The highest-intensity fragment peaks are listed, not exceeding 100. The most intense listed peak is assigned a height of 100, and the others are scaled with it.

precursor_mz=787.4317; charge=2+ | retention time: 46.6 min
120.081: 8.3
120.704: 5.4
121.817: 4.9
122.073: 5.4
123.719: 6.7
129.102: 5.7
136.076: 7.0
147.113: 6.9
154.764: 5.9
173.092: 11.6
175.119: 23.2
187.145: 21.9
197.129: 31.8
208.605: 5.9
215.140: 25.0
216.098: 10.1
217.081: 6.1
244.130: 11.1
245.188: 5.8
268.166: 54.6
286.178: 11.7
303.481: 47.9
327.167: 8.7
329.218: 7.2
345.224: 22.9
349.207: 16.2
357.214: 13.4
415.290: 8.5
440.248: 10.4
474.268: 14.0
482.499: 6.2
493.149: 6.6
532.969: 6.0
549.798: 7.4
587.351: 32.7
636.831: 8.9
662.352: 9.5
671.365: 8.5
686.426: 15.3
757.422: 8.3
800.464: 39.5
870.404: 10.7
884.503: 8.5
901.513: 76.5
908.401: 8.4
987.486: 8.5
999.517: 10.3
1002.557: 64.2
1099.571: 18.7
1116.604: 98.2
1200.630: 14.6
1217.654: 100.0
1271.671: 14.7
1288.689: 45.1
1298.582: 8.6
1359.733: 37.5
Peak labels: 175.119: y1, 345.224: y3, 474.268: y4, 587.351: y5, 686.426: y6, 800.464: y7, 901.513: y8, 1002.557: y9, 1116.604: y10, 1217.654: y11, 1288.689: y12, 1359.733: y13, 215.140: b2, 286.178: b3, 357.214: b4, 1099.571: y10-NH3, 549.798: y10-H2O²⁺, 1200.630: y11-NH3, 1271.671: y12-NH3, 671.365: y13-H2O²⁺, 197.129: b2-H2O, 268.166: b3-H2O, 440.248: b5-H2O, 187.145: a2, 329.218: a4, 173.092: internal TA, 216.098: internal TN, 244.130: internal TAA
What it could be: {"LTAATNTTNVLEAVR": 0.99}
Formula: C66H116N20O24; Monoisotopic mass: 1572.8471 Da; Intensity explained: 77%; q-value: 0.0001; From protein: Dynactin subunit 2 (DCTN2-p50, Q7K2D2); Measured neutral mass: 1572.849 Da

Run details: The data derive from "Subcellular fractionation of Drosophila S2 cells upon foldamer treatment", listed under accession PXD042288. The analysed material came from Drosophila melanogaster. Experimental condition: material: cultured cells; medium: Schneider's Drosophila medium; time: 48 h. Protease: trypsin. Instrument and fragmentation method: Q Exactive HF, HCD.